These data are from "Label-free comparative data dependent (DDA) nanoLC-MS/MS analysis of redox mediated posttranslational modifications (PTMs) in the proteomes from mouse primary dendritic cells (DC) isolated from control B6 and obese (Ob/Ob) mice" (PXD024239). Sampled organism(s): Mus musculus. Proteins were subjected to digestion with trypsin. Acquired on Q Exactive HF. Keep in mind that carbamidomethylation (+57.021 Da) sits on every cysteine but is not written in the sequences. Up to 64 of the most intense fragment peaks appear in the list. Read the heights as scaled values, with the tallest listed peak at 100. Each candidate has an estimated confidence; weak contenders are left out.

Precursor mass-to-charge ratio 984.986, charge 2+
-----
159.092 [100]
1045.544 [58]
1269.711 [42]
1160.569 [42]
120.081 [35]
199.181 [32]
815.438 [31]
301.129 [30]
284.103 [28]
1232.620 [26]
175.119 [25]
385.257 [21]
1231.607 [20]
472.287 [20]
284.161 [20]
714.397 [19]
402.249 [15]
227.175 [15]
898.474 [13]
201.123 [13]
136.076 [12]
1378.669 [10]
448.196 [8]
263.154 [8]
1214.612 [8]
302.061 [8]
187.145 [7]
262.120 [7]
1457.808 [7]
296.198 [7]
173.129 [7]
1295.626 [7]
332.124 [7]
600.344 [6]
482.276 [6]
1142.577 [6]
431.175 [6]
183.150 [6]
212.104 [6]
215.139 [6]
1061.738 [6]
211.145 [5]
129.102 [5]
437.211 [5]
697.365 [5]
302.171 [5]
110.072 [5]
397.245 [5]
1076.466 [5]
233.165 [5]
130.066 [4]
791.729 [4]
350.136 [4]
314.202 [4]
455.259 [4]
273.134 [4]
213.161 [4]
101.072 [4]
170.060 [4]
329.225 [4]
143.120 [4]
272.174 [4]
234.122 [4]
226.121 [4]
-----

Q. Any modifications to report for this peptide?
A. Yes, list oxidation on M9.

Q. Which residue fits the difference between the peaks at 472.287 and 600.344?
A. Difference 128.057, in line with glutamine (Q) (residue mass 128.059).

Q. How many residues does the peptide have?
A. Peptide length = 16 residues.

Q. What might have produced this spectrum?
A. LIWNFADFM(+15.99)TNQSPLR (confidence 99%)

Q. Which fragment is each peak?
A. {"175.12": "y1", "385.26": "y3", "472.29": "y4", "600.34": "y5", "714.40": "y6", "815.44": "y7", "1295.63": "y11", "227.18": "b2", "455.26": "y4-NH3", "697.37": "y6-NH3", "898.47": "y8-CH4SO", "1045.54": "y9-CH4SO", "1160.57": "y10-CH4SO", "1231.61": "y11-CH4SO", "1378.67": "y12-CH4SO", "199.18": "a2", "448.20": "internal WNF", "101.07": "immonium Q", "120.08": "immonium F", "159.09": "immonium W", "1232.62": "y11-CH4SO iso1"}

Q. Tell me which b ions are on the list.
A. b2.

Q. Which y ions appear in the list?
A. y1, y3, y4, y5, y6, y7 and y11.

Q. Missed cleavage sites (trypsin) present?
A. Zero missed sites.

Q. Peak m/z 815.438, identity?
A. The ion at m/z 815.438 is y7, corresponding to the last 7 residues (TNQSPLR), charge 1+.